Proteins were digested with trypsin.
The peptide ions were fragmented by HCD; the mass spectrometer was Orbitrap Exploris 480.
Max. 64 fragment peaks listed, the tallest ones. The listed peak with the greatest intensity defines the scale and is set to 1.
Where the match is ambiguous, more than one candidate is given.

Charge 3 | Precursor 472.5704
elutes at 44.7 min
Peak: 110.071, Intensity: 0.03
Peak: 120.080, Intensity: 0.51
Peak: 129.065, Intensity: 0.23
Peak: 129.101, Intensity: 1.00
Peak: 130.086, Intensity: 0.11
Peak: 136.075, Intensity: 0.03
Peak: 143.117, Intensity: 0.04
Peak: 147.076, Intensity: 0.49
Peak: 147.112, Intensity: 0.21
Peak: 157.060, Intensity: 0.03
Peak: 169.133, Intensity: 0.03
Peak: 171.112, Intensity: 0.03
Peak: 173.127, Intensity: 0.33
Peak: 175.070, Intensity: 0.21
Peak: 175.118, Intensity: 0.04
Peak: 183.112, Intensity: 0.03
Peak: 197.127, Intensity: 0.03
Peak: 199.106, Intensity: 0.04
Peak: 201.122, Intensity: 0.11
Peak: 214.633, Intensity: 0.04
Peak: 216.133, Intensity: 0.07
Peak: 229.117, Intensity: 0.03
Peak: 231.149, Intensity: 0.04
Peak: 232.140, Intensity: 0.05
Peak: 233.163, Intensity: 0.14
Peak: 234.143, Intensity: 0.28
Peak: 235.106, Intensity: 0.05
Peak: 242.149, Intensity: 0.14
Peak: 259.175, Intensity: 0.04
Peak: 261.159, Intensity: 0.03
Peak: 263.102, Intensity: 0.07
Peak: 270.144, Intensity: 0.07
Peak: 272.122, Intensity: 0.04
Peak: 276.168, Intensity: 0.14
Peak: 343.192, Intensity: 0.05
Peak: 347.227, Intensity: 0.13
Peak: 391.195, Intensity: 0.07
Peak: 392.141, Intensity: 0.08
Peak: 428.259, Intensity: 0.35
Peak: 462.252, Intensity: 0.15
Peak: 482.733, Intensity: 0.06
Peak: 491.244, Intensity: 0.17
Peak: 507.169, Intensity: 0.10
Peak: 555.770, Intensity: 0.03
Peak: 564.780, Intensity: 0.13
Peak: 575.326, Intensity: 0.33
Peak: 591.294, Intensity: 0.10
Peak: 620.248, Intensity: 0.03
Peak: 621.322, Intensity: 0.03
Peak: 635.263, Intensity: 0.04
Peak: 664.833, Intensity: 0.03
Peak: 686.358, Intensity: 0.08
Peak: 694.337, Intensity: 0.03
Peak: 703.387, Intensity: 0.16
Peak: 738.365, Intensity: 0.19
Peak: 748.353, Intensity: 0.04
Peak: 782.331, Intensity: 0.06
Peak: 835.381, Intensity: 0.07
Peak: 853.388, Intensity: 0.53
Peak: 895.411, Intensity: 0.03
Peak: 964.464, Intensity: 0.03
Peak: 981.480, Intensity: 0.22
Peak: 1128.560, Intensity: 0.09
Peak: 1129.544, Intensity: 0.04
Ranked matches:
* SSIFKDFEDLSK [0.99]
Elemental formula: C64H98N14O22
Monoisotopic mass: 1414.6980 Da
Precursor mass error: -6.1 ppm
Intensity explained: 75%
Backbone bonds with an ion: 11 of 11
Assignments: 120.080: immonium F | 129.101: y1-18 | 130.086: y1-17 | 147.076: a2 | 147.112: y1 | 157.060: b2-18 | 173.127: int(SI-28) | 175.070: b2 | 183.112: int(SI-18) | 201.122: int(SI) | 216.133: y2-18 | 229.117: int(DL) | 233.163: int(IF-28) | 234.143: y2 | 235.106: int(DF-28) | 261.159: int(IF) | 263.102: int(DF) | 270.144: b3-18 | 276.168: int(FK) | 347.227: y3 | 391.195: int(FKD) | 392.141: int(DFE) | 462.252: y4 | 482.733: y8-17(2+) | 491.244: y8(2+) | 507.169: int(DFED) | 555.770: y9-18(2+) | 564.780: y9(2+) | 591.294: y5 | 621.322: y10(2+) | 664.833: y11(2+) | 738.365: y6 | 835.381: y7-18 | 853.388: y7 | 964.464: y8-17 | 981.480: y8 | 1128.560: y9